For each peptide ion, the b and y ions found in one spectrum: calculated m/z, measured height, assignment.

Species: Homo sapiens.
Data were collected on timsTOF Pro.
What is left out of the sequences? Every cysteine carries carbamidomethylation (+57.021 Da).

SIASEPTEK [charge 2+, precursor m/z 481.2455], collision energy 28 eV
[276.155, 609] y2
[377.203, 315] y3
[474.256, 999] y4
[585.288, 588] b6
[603.298, 582] y5
[690.330, 358] y6
[761.368, 529] y7

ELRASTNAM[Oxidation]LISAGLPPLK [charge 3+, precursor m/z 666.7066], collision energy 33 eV
[357.250, 529] y3
[454.302, 613] y4
[552.279, 999] b10++
[695.445, 571] y7
[782.477, 747] y8
[895.561, 781] y9
[1103.551, 504] b10

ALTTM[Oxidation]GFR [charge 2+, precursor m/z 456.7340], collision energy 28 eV
[379.209, 683] y3
[526.244, 999] y4
[627.292, 727] y5
[728.340, 551] y6
[841.424, 727] y7

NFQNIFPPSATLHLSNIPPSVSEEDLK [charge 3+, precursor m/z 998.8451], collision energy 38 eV
[260.197, 489] y2
[390.177, 785] b3
[504.220, 416] b4
[504.266, 366] y4
[550.777, 250] y10++
[617.304, 876] b5
[633.309, 366] y5
[720.341, 510] y6
[764.373, 329] b6
[906.441, 380] y8
[939.994, 232] y17++
[947.994, 264] b17++
[958.478, 253] b8
[996.521, 358] b18++
[1003.494, 127] y9
[1019.029, 315] y19++
[1067.555, 315] y20++
[1100.547, 311] y10
[1116.081, 999] y21++
[1116.547, 319] b10
[1181.613, 612] b22++
[1189.616, 622] y22++
[1246.134, 449] b23++
[1246.158, 261] y23++
[1303.179, 181] y24++
[1327.674, 145] y12
[1367.208, 344] y25++